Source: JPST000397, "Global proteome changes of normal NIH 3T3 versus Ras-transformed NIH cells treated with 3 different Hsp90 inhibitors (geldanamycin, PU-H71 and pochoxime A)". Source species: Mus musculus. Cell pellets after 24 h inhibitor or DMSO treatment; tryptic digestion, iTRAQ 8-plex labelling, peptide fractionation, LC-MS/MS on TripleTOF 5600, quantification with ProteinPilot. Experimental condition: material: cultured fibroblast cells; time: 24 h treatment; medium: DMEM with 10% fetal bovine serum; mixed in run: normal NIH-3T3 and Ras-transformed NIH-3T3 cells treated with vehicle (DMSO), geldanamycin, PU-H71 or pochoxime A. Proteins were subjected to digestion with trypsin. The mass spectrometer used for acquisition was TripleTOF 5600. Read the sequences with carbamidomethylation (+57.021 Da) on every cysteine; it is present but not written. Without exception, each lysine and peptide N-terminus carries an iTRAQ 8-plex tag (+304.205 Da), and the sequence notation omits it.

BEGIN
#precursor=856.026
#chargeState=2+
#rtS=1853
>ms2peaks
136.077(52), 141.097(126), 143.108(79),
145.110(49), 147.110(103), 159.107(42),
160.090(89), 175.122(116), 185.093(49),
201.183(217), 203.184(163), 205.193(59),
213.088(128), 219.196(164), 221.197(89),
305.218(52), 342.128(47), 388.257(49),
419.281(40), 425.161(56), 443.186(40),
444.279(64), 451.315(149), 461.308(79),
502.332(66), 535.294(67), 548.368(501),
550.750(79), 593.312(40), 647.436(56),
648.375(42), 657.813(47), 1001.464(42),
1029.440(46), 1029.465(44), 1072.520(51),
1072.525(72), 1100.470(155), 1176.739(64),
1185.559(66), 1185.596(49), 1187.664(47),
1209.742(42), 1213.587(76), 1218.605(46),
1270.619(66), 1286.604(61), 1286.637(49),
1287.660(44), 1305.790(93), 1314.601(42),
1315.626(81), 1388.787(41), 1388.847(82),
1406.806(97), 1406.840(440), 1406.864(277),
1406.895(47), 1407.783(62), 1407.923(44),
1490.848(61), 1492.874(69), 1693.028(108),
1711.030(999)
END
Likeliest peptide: TELKELLTR (high, 90%)
PTMs: only the fixed ones; Intensity explained: 23%; Cleavages seen: 5 of 8; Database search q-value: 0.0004; Source protein: Protein S100-A4 (S100a4, P07091); Position in protein: 32-40; Observed mass: 1710.037 Da; Order not fixed by the main ion series: K4-E5, L6-T8
Peak labels:
* 1711.030 = prec
* 175.122 = y1
* 1305.790 = y8
* 535.294 = b2
* 502.332 = y4
* 1176.739 = y7
* 1209.742 = b5
* 648.375 = b3